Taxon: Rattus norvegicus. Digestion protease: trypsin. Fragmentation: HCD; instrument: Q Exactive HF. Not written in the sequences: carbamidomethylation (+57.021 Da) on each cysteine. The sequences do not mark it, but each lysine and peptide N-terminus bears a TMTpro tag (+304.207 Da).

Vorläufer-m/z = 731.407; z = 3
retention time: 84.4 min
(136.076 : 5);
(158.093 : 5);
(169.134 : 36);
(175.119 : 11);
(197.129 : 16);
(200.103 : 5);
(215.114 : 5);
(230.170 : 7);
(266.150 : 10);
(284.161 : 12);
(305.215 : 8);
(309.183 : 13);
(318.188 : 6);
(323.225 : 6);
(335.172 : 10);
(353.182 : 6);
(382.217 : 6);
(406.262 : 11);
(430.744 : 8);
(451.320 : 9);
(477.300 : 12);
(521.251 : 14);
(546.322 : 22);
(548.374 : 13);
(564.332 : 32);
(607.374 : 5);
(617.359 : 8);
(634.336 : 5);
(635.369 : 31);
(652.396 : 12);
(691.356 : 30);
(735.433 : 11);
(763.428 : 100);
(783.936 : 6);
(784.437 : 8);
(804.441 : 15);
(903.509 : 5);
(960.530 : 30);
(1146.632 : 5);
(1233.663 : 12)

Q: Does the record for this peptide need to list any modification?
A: Modifications to report: none.

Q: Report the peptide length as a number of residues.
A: 20 amino acid residues.

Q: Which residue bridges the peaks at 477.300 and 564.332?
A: The peaks are 87.032 apart, matching serine (S) with residue mass 87.032.

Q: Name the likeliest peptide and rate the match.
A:
#1 TASAQPVSSVGVLGLGTMGR	99%

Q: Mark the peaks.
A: {"y1 +R": 175.12, "y5": 521.25, "y6 +L": 634.34, "y7 +G": 691.36, "y8 +L": 804.44, "y9 +V": 903.51, "y10 +G": 960.53, "y12 +SV": 1146.63, "y13 +S": 1233.66, "b1 +T": 406.26, "b2 +A": 477.30, "b3 +S": 564.33, "b4 +A": 635.37, "b5 +Q": 763.43, "y1-NH3": 158.09, "y2-NH3": 215.11, "b3-H2O": 546.32, "b4-H2O": 617.36, "a4": 607.37, "a5": 735.43, "int(PV-CO)": 169.13, "int(PV)": 197.13, "int(AQ)": 200.10, "int(PVS-H2O)": 266.15, "int(PVS)": 284.16, "tag ion": 305.22}

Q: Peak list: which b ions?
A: b1, b2, b3, b4 and b5.

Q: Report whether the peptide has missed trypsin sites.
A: Missed cleavages: none.

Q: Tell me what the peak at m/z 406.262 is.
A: The signal at m/z 406.262 corresponds to b1, namely the first residue (T), charge 1+.

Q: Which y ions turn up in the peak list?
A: y1, y5, y6, y7, y8, y9, y10, y12 and y13.